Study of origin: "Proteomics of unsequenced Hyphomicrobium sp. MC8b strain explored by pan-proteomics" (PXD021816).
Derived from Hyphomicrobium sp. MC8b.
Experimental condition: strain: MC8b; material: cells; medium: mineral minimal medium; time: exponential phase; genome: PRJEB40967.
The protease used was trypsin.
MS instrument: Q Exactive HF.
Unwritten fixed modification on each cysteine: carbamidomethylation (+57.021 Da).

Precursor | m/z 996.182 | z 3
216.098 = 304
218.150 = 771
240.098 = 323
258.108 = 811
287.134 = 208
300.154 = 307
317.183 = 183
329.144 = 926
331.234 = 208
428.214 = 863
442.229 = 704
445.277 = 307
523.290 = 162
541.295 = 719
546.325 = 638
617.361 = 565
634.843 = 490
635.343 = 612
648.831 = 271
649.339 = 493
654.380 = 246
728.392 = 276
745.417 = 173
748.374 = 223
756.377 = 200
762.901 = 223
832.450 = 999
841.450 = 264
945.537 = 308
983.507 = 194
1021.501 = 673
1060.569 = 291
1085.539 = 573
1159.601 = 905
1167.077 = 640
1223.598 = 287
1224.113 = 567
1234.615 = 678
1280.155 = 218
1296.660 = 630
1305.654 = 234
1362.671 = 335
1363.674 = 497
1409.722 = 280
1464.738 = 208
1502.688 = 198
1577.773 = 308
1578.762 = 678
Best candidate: VAEQIIYGREHLNTGASSDISQATNIAK
ID confidence: 99%
Formula: C127H208N38O45; Calculated mass: 2985.5156 Da; Intensity explained: 79%; Cleavages seen: 20 of 27; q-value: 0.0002; Protein: ATP-dependent zinc metalloprotease FtsH (ftsH, A0A1I7MZQ3); Residues: 482-509; Precursor neutral mass: 2985.524 Da; Order not shown by the fragments: V1-E3, G8-E10, N13-T14, A27-K28
Ion assignments:
  216.098 int. NT
  218.150 y2
  240.098 int. EQ-H2O
  258.108 int. EQ
  287.134 int. SQA
  300.154 b3
  329.144 int. AEQ
  331.234 y3
  428.214 b4
  442.229 int. AEQI
  445.277 y4
  523.290 b5-H2O
  541.295 b5
  546.325 y5
  617.361 y6
  648.831 b11²⁺
  654.380 b6
  728.392 y7-NH3
  745.417 y7
  832.450 y8
  841.450 b15²⁺
  945.537 y9
  1021.501 b19²⁺
  1060.569 y10
  1085.539 y21²⁺
  1159.601 b10
  1167.077 y22²⁺
  1223.598 y23²⁺
  1234.615 y12
  1280.155 y24²⁺
  1296.660 b11
  1305.654 y13
  1362.671 y14
  1363.674 y14+i
  1577.773 y16